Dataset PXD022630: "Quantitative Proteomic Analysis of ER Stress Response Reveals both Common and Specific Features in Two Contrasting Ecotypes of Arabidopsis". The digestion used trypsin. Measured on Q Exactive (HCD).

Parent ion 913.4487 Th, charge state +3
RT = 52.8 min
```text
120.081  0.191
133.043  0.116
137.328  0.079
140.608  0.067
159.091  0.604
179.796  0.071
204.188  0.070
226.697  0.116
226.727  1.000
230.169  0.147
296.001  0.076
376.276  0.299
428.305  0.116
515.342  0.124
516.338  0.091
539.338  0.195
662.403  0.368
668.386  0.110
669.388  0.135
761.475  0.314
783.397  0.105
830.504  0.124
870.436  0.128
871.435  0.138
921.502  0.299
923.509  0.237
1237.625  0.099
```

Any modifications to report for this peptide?
Reportable modification: yes; a TMT 6/10/11-plex tag on the N-terminus, carbamidomethylation on C6 and a TMT 6/10/11-plex tag on K18.

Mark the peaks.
{"y1 +K(tmt)": 376.276, "y2 +Y": 539.338, "y3 +E": 668.386, "y4 +D": 783.397, "y5 +S": 870.436, "b2 +(tmt)-VV": 428.305, "b3 +S": 515.342, "b4 +F": 662.403, "b5 +V": 761.475, "b6 +C(cam)": 921.502, "immonium F": 120.081, "immonium C(cam)": 133.043, "immonium W": 159.091, "intact tag": 230.169, "y5 isotope": 871.435}

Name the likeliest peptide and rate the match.
(tmt)-VVSFVC(cam)WELFDEQSDEYK(tmt)
ID confidence: confident

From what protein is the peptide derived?
Transketolase-1, chloroplastic (TKL-1, Q8RWV0), residues 658 to 675; the same sequence is also encoded elsewhere (other genes: 1).

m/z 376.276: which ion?
m/z 376.276 is identified as y1, representing the last residue (K), charge 1+.

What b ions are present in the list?
b2, b3, b4, b5 and b6.